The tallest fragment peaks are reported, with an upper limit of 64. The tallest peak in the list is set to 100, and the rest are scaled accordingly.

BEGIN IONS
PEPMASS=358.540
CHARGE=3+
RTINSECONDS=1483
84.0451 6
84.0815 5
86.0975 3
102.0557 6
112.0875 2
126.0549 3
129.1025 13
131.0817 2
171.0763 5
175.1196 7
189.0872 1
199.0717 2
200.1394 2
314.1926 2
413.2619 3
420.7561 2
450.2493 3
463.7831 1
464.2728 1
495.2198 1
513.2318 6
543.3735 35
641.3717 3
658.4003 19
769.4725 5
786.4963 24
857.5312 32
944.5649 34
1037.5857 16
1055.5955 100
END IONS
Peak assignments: 175.1196 (y_1), 543.3735 (y_4), 658.4003 (y_5), 786.4963 (y_6), 857.5312 (y_7), 944.5649 (y_8), 450.2493 (b_8(2+)), 314.1926 (y_2-NH3), 413.2619 (y_3-NH3), 641.3717 (y_5-NH3), 769.4725 (y_6-NH3), 420.7561 (y_7-NH3(2+)), 463.7831 (y_8-H2O(2+)), 464.2728 (y_8-NH3(2+)), 199.0717 (b_2-H2O), 513.2318 (b_5-H2O), 102.0557 (a_1), 189.0872 (a_2), 200.1394 (internal-AK), 84.0451 (Imm-E-H2O), 84.0815 (Imm-K-NH3), 86.0975 (Imm-L/I), 112.0875 (Imm-R-NH3)
Sequence: ESAKDLVRR, confident
Monoisotopic mass: 1072.5989 Da
Intensity explained: 59%
Cleavages seen: 6 of 8
From protein: Peripheral plasma membrane protein CASK (CASK, O14936)
Species: Homo sapiens
Precursor neutral mass: 1072.598 Da

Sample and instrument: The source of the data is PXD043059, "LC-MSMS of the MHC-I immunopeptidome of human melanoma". Source species: Homo sapiens. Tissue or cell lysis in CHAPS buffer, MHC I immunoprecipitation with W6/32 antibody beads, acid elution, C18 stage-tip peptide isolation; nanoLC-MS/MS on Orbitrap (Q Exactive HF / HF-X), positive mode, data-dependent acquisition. Recorded for this sample: extract: MHC class I immunoprecipitated peptides. No protease was added before measurement.